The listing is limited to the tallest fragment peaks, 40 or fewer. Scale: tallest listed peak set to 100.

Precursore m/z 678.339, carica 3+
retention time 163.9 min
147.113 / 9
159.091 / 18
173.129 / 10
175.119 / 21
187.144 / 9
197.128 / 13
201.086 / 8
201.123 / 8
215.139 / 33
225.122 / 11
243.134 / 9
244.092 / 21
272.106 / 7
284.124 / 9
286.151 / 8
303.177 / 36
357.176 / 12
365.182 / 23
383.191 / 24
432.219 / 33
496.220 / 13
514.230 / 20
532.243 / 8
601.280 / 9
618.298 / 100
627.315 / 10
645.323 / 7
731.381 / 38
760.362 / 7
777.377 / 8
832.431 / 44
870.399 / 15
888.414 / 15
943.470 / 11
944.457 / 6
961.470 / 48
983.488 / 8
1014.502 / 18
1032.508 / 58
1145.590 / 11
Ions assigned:
* 175.119 = y_1
* 303.177 = y_2
* 432.219 = y_3
* 618.298 = y_4
* 731.381 = y_5
* 832.431 = y_6
* 961.470 = y_7
* 1032.508 = y_8
* 1145.590 = y_9
* 243.134 = b_2
* 532.243 = b_5
* 645.323 = b_6
* 888.414 = b_8
* 286.151 = y_2-NH3
* 943.470 = y_7-H2O
* 1014.502 = y_8-H2O
* 225.122 = b_2-H2O
* 383.191 = b_4-H2O
* 514.230 = b_5-H2O
* 627.315 = b_6-H2O
* 870.399 = b_8-H2O
* 983.488 = b_9-H2O
* 215.139 = a_2
* 201.086 = AE internal
* 244.092 = DQ internal
* 357.176 = IDQ internal
* 159.091 = imm(W)
Rank 1: EIGTMIDQIAETLWEQR (0.99)
Molecular formula: C88H141N23O30S
Intensity explained: 83%
Bond coverage: 12 of 16
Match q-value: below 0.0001
Protein: GB1/RHD3-type G domain-containing protein (Atl2, Q8BYP9)
Residues: 358-374
Stretches of unproven order: E1-I2, G3-M5, D7-Q8

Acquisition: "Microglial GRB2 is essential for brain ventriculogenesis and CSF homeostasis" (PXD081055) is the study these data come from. The sample derives from Mus musculus. The sample: material: whole brain; genotype: wild type (Grb2 fl/fl control). Protease for the digest: trypsin. The fragmentation method was HCD, and the measurements were made on Q Exactive Plus.